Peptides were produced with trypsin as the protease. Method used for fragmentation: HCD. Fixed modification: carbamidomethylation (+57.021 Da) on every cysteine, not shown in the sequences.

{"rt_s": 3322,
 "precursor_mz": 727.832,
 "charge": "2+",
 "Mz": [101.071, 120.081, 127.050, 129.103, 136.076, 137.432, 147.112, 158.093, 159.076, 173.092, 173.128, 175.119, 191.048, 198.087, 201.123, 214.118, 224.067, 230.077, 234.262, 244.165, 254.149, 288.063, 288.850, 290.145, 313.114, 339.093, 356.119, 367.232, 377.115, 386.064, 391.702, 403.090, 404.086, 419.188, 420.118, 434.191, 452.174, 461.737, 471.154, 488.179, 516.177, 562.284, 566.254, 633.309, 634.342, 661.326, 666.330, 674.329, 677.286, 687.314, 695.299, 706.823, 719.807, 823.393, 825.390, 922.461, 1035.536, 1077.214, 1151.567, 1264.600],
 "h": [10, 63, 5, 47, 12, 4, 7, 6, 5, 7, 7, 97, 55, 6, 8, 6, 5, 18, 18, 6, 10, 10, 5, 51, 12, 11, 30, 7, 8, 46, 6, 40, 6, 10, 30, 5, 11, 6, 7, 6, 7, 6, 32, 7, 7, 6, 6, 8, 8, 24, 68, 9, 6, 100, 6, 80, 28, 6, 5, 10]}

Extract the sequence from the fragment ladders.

The precursor ion (m/z 727.832, charge 2+) has a neutral mass of 1453.649 Da.

From a start of water plus a proton (19.018), the y ions read from the C-terminal end:
y1 175.119: +156.101 = R
y2 290.145: +115.026 = D
y3 419.188: +129.043 = E
y4 566.254: +147.066 = F
y5 695.299: +129.045 = E
y6 823.393: +128.094 = K
y7 922.461: +99.068 = V
y8 1035.536: +113.075 = L/I
What remains between the final y ion and the whole peptide (MH+)? 419.12 = residues left unassigned

b series, read from the N-terminus, starting from a proton (1.007):
b1 191.048: +190.041 = M(+15.99) with the terminal +43.01
b3 420.118: +229.070 = maybe D + N; order not shown

Combined: [Carbamyl]-M[Oxidation][gap 229.070]LVKEFEDR. These steps give only the mass of each gap. L stands for leucine or isoleucine, which have the same mass.

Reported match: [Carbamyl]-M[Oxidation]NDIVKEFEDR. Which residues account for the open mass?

- ND: calculated 229.070, observed 229.070
Peptide mass: 1453.651 Da (calculated).

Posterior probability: 99%
Ions assigned: 120.08 = F immonium; 158.09 = y1-NH3; 175.12 = y1; 191.05 = b1; 230.08 = internal-ND; 288.06 = b2-NH3; 290.15 = y2; 356.12 = b3-CH4SO; 403.09 = b3-NH3; 419.19 = y3; 420.12 = b3; 461.74 = y7++; 516.18 = b4-NH3; 566.25 = y4; 677.29 = y5-H2O; 695.30 = y5; 823.39 = y6; 922.46 = y7; 1035.54 = y8